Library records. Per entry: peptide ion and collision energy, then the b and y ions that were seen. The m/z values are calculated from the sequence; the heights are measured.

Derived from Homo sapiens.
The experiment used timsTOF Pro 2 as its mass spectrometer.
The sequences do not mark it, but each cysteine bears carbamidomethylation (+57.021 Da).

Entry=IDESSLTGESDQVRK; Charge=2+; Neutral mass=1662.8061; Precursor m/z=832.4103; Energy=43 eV
m/z (Th);I;label
303.214;26;y2
358.161;14;b3
445.193;16;b4
530.341;24;y4
532.225;29;b5
645.309;21;b6
645.368;23;y5
732.400;36;y6
746.357;49;b7
861.442;14;y7
918.464;100;y8
932.421;10;b9
1019.453;18;b10
1019.512;67;y9
1132.596;33;y10
1134.480;26;b11
1219.628;3;y11
1306.660;7;y12
1361.607;17;b13
1550.729;11;y14

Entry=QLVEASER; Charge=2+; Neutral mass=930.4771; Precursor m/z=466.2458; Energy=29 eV
m/z (Th);I;label
391.194;84;y3
462.231;74;y4
591.273;100;y5
690.342;10;y6
803.426;56;y7

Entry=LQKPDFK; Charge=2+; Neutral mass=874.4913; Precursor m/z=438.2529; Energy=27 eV
m/z (Th);I;label
506.261;60;y4
582.325;100;b5
634.356;52;y5
729.393;70;b6
762.414;64;y6

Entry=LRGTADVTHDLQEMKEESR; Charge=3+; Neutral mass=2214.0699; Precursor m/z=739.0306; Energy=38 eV
m/z (Th);I;label
262.151;28;y2
327.214;20;b3
357.201;76;b7++
391.194;54;y3
476.254;41;b9++
520.236;57;y4
533.767;85;b10++
575.282;57;y9++
590.309;41;b11++
614.326;98;b6
632.796;83;y10++
648.331;29;y5
654.339;43;b12++
701.325;41;y11++
713.394;31;b7
718.860;45;b13++
751.849;59;y12++
779.372;43;y6
784.380;35;b14++
801.383;59;y13++
814.442;36;b8
848.428;39;b15++
858.896;42;y14++
894.415;31;y15++
908.414;21;y7
912.949;33;b16++
951.501;48;b9
973.450;45;y17++
977.470;31;b17++
1020.986;14;b18++
1036.473;100;y8
1066.528;30;b10
1149.557;19;y9
1179.612;23;b11
1264.584;46;y10
1436.713;13;b13

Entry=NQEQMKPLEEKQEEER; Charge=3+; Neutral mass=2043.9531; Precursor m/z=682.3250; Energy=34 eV
m/z (Th);I;label
304.162;24;y2
345.656;57;y5++
372.151;100;b3
474.225;43;y7++
485.245;42;b8++
500.210;22;b4
538.746;54;y8++
562.247;30;y4
631.250;39;b5
643.815;45;y10++
690.305;35;y5
707.862;52;y11++
759.345;25;b6
773.383;30;y12++
818.400;22;y6
837.412;43;y13++
871.407;44;b14++
901.933;28;y14++
947.443;25;y7
969.482;25;b8
1076.485;29;y8
1098.525;24;b9
1227.567;21;b10
1286.622;14;y10

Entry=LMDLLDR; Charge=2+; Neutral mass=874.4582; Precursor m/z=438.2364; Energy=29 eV
m/z (Th);I;label
245.132;24;b2
360.159;19;b3
403.230;35;y3
516.314;43;y4
631.341;100;y5
762.381;87;y6

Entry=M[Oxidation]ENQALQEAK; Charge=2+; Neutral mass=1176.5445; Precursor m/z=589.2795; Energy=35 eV
m/z (Th);I;label
347.193;89;y3
475.251;40;y4
588.335;100;y5
659.372;72;y6
787.431;88;y7
901.474;14;y8
960.409;89;b8
1030.516;51;y9

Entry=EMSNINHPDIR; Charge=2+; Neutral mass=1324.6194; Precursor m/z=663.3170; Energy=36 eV
m/z (Th);I;label
288.203;30;y2
462.165;98;b4
500.283;100;y4
575.249;69;b5
637.342;38;y5
689.292;48;b6
751.385;50;y6
826.351;41;b7
864.469;71;y7
978.512;56;y8
1038.431;37;b9
1065.544;43;y9

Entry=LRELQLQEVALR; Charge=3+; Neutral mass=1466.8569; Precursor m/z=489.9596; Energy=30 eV
m/z (Th);I;label
359.240;63;y3
399.235;23;b3
458.309;56;y4
505.785;55;b8++
512.319;75;b4
587.351;73;y5
640.378;69;b5
715.410;88;y6
753.462;100;b6
828.494;55;y7
881.520;27;b7

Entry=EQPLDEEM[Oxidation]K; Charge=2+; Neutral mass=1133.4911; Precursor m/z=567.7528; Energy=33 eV
m/z (Th);I;label
423.191;21;y3
552.233;19;y4
667.260;22;y5
780.344;33;y6
877.397;100;y7

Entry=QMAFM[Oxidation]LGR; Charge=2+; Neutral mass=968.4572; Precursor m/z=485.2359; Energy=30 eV
m/z (Th);I;label
345.224;89;y3
492.260;100;y4
639.328;66;y5
710.365;86;y6
841.406;54;y7

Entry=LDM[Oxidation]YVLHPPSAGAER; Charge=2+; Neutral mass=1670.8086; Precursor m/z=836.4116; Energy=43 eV
m/z (Th);I;label
229.118;56;b2
590.289;44;y6
638.285;56;b5
687.342;53;y7
751.370;43;b6
784.395;31;y8
888.428;66;b7
921.454;100;y9
1034.538;25;y10
1082.534;40;b9
1443.705;41;y13

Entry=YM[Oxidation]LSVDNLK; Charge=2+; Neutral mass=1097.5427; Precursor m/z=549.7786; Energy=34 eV
m/z (Th);I;label
260.197;80;y2
311.106;43;b2
374.240;46;y3
424.190;66;b3
489.267;52;y4
588.335;53;y5
675.367;93;y6
788.451;100;y7
935.487;37;y8

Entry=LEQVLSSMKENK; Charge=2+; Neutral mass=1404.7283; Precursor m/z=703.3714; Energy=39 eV
m/z (Th);I;label
243.134;38;b2
261.156;43;y2
371.193;48;b3
390.198;36;y3
470.261;42;b4
518.293;5;y4
583.345;24;b5
649.334;25;y5
670.377;27;b6
736.366;32;y6
757.409;7;b7
823.398;100;y7
888.450;40;b8
936.482;62;y8
1016.544;12;b9
1035.550;67;y9
1145.587;15;b10
1163.609;24;y10
1259.630;17;b11